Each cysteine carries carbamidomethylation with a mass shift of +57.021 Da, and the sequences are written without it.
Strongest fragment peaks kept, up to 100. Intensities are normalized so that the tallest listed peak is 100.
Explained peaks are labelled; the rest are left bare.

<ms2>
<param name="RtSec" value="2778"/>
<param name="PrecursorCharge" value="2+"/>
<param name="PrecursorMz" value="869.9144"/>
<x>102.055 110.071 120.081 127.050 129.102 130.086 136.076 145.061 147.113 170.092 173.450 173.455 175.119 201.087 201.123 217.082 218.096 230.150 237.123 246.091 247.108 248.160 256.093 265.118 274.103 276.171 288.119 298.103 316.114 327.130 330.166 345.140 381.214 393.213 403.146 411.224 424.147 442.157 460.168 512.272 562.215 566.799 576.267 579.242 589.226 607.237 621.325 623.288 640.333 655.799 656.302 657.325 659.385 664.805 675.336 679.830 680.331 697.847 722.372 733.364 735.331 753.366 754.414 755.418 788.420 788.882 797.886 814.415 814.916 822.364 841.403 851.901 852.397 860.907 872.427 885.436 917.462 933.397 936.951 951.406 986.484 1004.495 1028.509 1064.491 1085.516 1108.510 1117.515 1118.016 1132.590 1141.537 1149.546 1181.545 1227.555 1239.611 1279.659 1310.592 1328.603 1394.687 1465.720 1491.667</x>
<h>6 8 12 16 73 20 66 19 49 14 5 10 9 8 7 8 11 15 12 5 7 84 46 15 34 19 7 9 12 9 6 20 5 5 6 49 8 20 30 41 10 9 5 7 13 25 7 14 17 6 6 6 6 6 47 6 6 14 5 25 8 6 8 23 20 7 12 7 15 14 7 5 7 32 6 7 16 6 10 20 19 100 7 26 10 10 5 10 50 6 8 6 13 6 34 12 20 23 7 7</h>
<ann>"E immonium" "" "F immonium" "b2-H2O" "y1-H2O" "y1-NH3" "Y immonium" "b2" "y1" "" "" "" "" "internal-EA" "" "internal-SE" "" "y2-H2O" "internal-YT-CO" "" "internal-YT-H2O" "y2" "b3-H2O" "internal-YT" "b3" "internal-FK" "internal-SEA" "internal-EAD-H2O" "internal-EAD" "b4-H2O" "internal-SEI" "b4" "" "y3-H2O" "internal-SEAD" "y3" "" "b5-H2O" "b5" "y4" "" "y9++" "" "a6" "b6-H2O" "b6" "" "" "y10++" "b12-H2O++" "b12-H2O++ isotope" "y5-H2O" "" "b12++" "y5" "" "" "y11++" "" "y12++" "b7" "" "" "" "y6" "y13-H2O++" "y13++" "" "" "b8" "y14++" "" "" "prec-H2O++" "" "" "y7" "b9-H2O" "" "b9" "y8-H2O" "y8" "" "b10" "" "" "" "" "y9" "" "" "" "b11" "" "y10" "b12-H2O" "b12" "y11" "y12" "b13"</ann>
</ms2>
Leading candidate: GSEADFKSEIYTYTK (99%)
Modifications: none
Monoisotopic mass: 1737.8097 Da
Mass error: +2.6 ppm
Bond coverage: 14 of 14
From protein: SYLF family lipoprotein (SMUL_1126, A0AA86AMA1)
Location: 148-162
Species: Sulfurospirillum multivorans
Neutral mass: 1737.814 Da

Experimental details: Organisms in this study: Sulfurospirillum multivorans and Sulfurospirillum cavolei NBRC 109482. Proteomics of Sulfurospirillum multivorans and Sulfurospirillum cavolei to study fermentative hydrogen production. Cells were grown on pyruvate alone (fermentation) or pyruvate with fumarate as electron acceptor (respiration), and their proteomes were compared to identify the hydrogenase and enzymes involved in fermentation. Sample conditions: material: cells; extract: crude extract, short SDS gel cleanup. The digestion used trypsin. The mass spectrometer used was Orbitrap Fusion, with HCD as the fragmentation method.